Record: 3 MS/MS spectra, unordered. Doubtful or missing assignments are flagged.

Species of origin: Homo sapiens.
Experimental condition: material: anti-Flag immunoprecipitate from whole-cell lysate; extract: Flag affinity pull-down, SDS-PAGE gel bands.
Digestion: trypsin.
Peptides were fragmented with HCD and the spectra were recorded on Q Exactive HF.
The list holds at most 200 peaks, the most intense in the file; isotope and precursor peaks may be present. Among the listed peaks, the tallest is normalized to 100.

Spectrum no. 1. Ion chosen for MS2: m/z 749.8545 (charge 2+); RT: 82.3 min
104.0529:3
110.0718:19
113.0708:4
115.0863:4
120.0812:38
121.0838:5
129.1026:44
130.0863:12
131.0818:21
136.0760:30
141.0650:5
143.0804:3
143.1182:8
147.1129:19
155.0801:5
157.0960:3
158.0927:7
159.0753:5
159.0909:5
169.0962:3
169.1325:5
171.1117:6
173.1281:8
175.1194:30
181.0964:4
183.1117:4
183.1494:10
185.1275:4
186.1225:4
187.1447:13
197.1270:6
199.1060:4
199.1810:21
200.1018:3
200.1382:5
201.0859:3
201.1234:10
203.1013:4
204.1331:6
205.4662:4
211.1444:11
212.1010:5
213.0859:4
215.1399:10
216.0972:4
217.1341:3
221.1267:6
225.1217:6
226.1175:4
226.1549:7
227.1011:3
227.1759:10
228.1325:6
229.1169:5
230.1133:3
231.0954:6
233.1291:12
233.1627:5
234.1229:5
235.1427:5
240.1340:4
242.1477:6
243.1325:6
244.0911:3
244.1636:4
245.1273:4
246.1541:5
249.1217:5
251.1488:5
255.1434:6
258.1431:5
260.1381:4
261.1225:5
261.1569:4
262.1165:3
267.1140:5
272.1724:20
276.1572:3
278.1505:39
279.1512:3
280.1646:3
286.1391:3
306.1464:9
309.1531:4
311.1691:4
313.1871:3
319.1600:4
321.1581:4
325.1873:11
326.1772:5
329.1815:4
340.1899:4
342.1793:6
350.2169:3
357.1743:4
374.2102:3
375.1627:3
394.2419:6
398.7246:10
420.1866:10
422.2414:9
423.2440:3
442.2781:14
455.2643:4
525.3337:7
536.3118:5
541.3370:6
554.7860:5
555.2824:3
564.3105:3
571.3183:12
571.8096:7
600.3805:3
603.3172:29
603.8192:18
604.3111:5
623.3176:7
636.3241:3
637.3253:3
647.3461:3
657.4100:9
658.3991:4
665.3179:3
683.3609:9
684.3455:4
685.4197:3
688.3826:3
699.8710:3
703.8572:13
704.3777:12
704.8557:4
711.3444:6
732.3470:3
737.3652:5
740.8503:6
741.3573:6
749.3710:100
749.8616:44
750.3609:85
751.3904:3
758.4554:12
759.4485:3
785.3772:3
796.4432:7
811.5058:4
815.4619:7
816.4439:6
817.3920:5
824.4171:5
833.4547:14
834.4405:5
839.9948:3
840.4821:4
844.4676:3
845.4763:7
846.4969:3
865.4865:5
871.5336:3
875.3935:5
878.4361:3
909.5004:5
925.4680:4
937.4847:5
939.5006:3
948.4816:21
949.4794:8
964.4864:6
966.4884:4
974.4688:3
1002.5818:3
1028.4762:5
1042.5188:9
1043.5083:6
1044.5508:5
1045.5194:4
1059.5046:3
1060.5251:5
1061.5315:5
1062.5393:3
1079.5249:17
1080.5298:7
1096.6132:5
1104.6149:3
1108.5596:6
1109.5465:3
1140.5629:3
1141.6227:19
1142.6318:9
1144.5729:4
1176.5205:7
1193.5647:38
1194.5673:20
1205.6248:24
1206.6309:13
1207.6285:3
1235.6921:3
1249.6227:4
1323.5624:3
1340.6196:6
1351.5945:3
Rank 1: [Carbamidomethyl]-TFNMDEYVGLPR
Certainty: 85%
Theoretical neutral mass: 1497.6922 Da | Matched intensity: 23% | Bonds covered: 8 of 11 | Residues the ladder does not order: E6-V8, G9-L10
Fragment ions: 104.05 imm. M, 120.08 imm. F, 121.08 imm. F isotope, 131.08 a1, 136.08 imm. Y, 158.09 y1-NH3, 159.08 b1, 175.12 y1, 255.14 y2-NH3, 272.17 y2, 278.15 a2, 279.15 a2 isotope, 306.15 b2, 420.19 b3, 442.28 y4, 740.85 p-H2O 2+, 741.36 p-H2O 2+ isotope, 833.45 y7, 948.48 y8, 949.48 y8 isotope, 1079.52 y9, 1080.53 y9 isotope, 1193.56 y10, 1194.57 y10 isotope, 1340.62 y11

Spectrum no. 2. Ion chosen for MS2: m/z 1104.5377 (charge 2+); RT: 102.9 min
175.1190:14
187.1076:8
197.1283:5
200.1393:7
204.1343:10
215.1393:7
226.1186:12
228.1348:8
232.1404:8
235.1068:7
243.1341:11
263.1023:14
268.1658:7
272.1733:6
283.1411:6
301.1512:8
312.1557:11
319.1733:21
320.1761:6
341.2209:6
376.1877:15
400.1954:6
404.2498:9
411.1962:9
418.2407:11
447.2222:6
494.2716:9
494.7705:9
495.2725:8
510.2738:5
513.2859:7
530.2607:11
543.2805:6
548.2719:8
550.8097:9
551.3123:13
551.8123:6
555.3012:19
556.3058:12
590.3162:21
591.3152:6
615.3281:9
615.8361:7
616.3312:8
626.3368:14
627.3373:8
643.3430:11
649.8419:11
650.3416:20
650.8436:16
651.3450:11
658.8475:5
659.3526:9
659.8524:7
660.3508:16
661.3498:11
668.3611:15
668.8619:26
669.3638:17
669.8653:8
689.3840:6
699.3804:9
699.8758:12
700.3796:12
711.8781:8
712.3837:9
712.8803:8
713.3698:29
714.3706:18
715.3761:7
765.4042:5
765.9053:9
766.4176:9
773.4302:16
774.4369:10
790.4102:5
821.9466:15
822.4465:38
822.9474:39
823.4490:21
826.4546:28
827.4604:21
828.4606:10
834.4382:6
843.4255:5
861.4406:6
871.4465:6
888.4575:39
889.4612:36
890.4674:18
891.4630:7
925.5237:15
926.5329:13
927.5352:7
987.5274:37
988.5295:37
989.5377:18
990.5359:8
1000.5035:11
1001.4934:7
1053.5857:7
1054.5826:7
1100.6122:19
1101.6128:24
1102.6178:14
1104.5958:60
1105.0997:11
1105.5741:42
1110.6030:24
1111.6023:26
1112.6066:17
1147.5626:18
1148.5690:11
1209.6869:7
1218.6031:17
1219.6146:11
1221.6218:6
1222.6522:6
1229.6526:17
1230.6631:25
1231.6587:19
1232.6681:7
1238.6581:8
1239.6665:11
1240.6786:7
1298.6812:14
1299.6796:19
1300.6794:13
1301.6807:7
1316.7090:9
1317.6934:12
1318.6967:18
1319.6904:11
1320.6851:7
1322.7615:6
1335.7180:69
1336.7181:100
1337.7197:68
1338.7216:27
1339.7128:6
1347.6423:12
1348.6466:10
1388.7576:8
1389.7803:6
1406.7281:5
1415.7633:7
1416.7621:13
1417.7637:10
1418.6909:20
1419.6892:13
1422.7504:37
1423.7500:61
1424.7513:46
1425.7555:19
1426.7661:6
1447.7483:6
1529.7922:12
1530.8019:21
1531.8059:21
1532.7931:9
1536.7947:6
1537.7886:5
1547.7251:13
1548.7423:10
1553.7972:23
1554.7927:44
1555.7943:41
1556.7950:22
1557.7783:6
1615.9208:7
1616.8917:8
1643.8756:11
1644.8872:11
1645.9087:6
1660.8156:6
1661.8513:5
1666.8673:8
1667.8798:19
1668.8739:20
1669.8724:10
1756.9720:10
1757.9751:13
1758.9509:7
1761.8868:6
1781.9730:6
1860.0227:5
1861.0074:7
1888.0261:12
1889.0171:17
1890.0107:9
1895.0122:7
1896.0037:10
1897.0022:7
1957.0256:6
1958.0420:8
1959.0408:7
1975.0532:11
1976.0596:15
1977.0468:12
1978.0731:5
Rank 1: DFIATLEAEAFD[Dehydrated]DVVGETVGK
Certainty: 20%
Alternative assignments: DFIATLEAEAFDD[Dehydrated]VVGETVGK - 20%
Localization is not certain.
Fragment ions under the best match: 187.11 y2-NH3, 204.13 y2, 235.11 a2, 263.10 b2, 376.19 b3, 404.25 y4, 447.22 b4, 530.26 b5-H2O, 548.27 b5, 590.32 y6, 591.32 y6 isotope, 643.34 b6-H2O, 689.38 y7, 843.43 b8-H2O, 861.44 b8, 1000.50 y10, 1147.56 y11, 1148.57 y11 isotope, 1218.60 y12, 1219.61 y12 isotope, 1347.64 y13, 1348.65 y13 isotope, 1418.69 y14, 1419.69 y14 isotope, 1547.73 y15, 1660.82 y16

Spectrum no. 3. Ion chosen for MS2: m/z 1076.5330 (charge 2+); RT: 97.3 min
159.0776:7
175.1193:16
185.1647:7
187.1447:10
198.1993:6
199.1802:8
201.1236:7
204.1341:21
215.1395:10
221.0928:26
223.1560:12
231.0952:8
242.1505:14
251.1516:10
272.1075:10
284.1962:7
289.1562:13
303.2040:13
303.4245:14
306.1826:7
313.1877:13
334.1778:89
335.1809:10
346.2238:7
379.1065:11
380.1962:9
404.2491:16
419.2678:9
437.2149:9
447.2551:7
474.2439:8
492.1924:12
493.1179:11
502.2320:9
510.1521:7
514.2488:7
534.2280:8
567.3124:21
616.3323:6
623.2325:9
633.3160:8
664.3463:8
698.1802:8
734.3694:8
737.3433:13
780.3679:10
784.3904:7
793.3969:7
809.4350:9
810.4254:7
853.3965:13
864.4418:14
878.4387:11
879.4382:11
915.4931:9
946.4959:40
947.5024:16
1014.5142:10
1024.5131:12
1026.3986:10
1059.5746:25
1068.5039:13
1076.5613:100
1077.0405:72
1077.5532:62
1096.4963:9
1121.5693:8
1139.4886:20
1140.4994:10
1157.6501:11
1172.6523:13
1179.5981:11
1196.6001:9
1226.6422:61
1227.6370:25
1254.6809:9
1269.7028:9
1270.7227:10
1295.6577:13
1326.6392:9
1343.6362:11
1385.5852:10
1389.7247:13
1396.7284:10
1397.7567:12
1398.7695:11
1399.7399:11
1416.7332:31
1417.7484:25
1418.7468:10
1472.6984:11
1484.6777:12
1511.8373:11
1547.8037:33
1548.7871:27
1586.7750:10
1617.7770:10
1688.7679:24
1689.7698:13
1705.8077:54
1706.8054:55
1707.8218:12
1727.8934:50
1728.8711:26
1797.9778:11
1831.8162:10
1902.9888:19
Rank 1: YGIIC[Carbamidomethyl]M[Oxidation]ED[Dehydrated]LIHEIYTVGK
Certainty: 60%
Alternative assignments: YGIIC[Carbamidomethyl]M[Oxidation]E[Dehydrated]DLIHEIYTVGK - 25%
Localization is not certain.
Protein match: Large ribosomal subunit protein uL30 (RPL7, P18124) | Protein positions: 182-199 | Taxon: Homo sapiens
Fragment ions under the best match: 204.13 y2, 221.09 b2, 284.20 int. GII, 303.20 y3, 306.18 a3, 334.18 b3, 335.18 b3 isotope, 404.25 y4, 419.27 a4, 447.26 b4, 567.31 y5, 809.44 y7, 853.40 y14 2+, 946.50 y8, 947.50 y8 isotope, 1059.57 y9, 1172.65 y10, 1269.70 y11, 1343.64 b11, 1688.77 y14-NH3, 1689.77 y14-NH3 isotope, 1705.81 y14, 1706.81 y14 isotope, 1707.82 y14 2nd isotope, 1831.82 b15-H2O